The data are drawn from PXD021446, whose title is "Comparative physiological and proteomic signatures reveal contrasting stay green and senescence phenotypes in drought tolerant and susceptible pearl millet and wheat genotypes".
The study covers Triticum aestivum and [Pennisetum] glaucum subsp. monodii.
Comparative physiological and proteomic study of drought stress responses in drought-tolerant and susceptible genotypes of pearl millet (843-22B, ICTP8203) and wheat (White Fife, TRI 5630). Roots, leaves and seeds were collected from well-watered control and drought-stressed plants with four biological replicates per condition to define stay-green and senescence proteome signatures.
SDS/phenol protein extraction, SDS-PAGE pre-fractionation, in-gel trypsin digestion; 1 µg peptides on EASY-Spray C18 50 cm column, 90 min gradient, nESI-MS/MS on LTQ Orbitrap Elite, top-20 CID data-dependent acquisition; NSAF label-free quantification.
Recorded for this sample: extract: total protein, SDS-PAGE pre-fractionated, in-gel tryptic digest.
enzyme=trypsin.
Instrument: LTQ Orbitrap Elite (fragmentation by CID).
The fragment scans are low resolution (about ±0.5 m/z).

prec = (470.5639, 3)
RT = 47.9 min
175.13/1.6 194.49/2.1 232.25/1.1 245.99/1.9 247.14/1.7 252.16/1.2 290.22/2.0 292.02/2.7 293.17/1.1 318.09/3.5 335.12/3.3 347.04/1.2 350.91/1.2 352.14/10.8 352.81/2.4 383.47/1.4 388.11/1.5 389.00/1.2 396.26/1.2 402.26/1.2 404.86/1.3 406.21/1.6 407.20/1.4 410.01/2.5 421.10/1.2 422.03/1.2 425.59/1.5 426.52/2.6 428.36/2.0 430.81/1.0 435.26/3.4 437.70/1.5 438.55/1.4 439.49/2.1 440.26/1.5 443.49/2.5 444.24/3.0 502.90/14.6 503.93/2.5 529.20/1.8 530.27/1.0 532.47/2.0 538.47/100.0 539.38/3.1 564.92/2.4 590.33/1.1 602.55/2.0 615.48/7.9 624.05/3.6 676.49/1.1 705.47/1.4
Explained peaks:
  318.09 b2-NH3
  335.12 b2
  352.14 y6++
  410.01 y7++
  502.90 y9++ or b9-H2O++
  538.47 y10++
  624.05 y11++
Candidates:
  YK(+43.01)ASVDAEDGRR (prob. 65%)
  (+43.01)-YKASVDAEDGRR (prob. 25%)